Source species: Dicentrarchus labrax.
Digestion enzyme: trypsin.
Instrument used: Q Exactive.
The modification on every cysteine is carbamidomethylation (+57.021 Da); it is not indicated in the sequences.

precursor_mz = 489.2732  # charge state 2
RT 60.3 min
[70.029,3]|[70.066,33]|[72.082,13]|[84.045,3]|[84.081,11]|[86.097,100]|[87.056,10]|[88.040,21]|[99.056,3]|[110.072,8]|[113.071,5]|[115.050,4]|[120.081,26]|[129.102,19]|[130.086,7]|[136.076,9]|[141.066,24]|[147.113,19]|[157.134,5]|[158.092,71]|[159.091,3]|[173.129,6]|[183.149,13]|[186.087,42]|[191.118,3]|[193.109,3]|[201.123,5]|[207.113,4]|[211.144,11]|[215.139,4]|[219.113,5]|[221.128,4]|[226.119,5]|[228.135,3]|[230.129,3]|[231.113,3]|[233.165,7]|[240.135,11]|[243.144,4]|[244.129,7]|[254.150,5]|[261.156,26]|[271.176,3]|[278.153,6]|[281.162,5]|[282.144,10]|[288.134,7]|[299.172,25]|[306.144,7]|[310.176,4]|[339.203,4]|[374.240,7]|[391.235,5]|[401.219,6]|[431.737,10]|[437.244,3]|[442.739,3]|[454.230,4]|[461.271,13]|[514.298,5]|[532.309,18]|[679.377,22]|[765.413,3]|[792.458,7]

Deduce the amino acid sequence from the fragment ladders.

From precursor m/z 489.2732 and charge 2+, the neutral mass comes to 976.532 Da.

y series from the C-terminal end, starting value H2O + H+ (19.018):
y1 147.113: +128.095 = K
y2 261.156: +114.043 = N
y3 374.240: +113.084 = L/I
y4 461.271: +87.031 = S
y5 532.309: +71.038 = A
y6 679.377: +147.068 = F
y7 792.458: +113.081 = L/I
Remaining mass between the last y ion and MH+: 185.08 = perhaps A + N, or G + Q (order unknown)

b series read N-terminus first; origin at a proton (1.007):
b2 186.087: +185.080 = perhaps A + N, or G + Q (order unknown)
b3 299.172: +113.085 = L/I

Reading, N- to C-terminus: <185.080>LFASLNK (unresolved stretches are given as masses). Read L as L or I.

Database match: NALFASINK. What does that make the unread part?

Gap 185.080 -> NA (185.080)
The whole peptide comes to 976.534 Da, against 976.532 measured.

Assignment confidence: 0.99
Fragment ions: 147.11 y1 +K, 261.16 y2 +N, 374.24 y3 +I, 461.27 y4 +S, 532.31 y5 +A, 679.38 y6 +F, 792.46 y7 +L, 186.09 b2 +NA, 299.17 b3 +L, 129.10 y1-H2O, 130.09 y1-NH3, 243.14 y2-H2O, 244.13 y2-NH3, 514.30 y5-H2O, 281.16 b3-H2O, 282.14 b3-NH3, 87.06 a1, 158.09 a2, 271.18 a3, 173.13 internal SI-CO, 191.12 internal FA-CO, 201.12 internal SI, 219.11 internal FA, 228.14 internal IN, 288.13 internal FAS-H2O, 306.14 internal FAS, 84.08 imm. K-NH3, 86.10 imm. L/I, 120.08 imm. F